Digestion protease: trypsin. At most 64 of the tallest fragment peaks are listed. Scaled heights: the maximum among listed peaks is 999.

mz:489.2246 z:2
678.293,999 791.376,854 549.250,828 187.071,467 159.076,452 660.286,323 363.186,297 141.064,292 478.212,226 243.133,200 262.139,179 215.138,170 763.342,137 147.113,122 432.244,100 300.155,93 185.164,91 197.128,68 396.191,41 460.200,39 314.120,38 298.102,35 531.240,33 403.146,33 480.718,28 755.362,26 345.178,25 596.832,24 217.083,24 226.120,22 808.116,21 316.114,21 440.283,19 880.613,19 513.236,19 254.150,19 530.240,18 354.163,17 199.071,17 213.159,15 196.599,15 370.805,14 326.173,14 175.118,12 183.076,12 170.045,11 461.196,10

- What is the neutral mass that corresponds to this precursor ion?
  From (m/z − 1.00728) × 2 we get 976.435 Da.

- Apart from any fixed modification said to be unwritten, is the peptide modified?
  No, nothing to report.

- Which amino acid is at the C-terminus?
  Lysine (K)

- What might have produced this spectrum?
  GELEADTDK
Assignment confidence: confident

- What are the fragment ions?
  * 147.113 = y_1
* 159.076 = a_2
* 187.071 = b_2
* 199.071 = internal DT-H2O
* 215.138 = internal EL-CO
* 217.083 = internal DT
* 243.133 = internal EL
* 262.139 = y_2
* 298.102 = internal EAD-H2O
* 300.155 = b_3
* 316.114 = internal EAD
* 345.178 = y_3-H2O
* 363.186 = y_3
* 396.191 = y_7^2
* 403.146 = internal ADTD
* 460.200 = y_4-H2O
* 478.212 = y_4
* 531.240 = y_5-H2O
* 549.250 = y_5
* 660.286 = y_6-H2O
* 678.293 = y_6
* 791.376 = y_7

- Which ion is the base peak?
  It is y_6 at m/z 678.293: the last 6 residues (EADTDK), charge 1+.

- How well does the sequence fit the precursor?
  Calc. m/z 489.2247, error -0.3 ppm.

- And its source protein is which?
  At3g59800 (F24G16.70, Q9M1Z4), residues 70 to 78 (not unique: other genes encoding it, 3).